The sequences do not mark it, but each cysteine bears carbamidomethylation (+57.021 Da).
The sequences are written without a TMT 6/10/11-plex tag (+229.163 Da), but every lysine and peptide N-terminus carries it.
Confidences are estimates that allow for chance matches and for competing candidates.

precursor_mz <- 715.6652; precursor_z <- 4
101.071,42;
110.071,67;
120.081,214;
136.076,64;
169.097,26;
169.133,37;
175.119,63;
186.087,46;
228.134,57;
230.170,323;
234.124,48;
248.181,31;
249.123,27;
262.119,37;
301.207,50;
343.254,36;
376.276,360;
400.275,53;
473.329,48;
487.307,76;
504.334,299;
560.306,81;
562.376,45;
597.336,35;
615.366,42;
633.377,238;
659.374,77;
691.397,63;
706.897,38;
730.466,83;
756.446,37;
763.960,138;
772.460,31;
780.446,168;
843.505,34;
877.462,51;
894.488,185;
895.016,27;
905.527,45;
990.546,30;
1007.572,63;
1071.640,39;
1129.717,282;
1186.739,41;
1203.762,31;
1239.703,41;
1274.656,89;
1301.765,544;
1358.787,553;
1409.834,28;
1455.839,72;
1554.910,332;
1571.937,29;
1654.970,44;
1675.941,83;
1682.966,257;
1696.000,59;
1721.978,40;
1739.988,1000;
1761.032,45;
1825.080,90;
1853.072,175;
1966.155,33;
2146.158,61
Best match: AVCVLKGDGPVQGIINFEQK
Estimated confidence: almost certain, 99%
Monoisotopic mass: 2858.6297 Da
Matched intensity: 81%
Cleavages seen: 19 of 19
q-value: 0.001
Protein: Superoxide dismutase [Cu-Zn] (SOD1, P00441)
Protein positions: 5-24
Organism: Homo sapiens
Residues whose order the peaks leave open: none
Peak identities: 376.276 is y1 +K | 504.334 is y2 +Q | 633.377 is y3 +E | 780.446 is y4 +F | 894.488 is y5 +N | 1007.572 is y6 +I | 301.207 is b1 +A | 400.275 is b2 +V | 560.306 is b3 +C | 659.374 is b4 +V | 772.460 is b5 +L | 1129.717 is b6 +K | 1186.739 is b7 +G | 1301.765 is b8 +D | 1358.787 is b9 +G | 1455.839 is b10 +P | 1554.910 is b11 +V | 1682.966 is b12 +Q | 1739.988 is b13 +G | 1853.072 is b14 +I | 1966.155 is b15 +I | 487.307 is y2-17 | 615.366 is y3-18 | 877.462 is y5-17 | 990.546 is y6-17 | 1721.978 is b13-18 | 1654.970 is a12 | 1825.080 is a14 | 186.087 is int. QG | 228.134 is int. VQ | 234.124 is int. NF-28 | 262.119 is int. NF | 101.071 is imm(Q) | 120.081 is imm(F) | 230.170 is intact tag

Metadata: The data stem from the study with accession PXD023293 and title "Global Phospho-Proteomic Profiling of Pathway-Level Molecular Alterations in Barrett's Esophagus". In terms of species, the sample is from Homo sapiens. Sample details: material: esophageal biopsy; multiplexed: Barrett's esophagus, paired adjacent normal and non-Barrett's control biopsies. Protein cleavage by trypsin. The measurements were made on Q Exactive HF-X. The software merged each recognised isotope cluster into one peak at charge 1.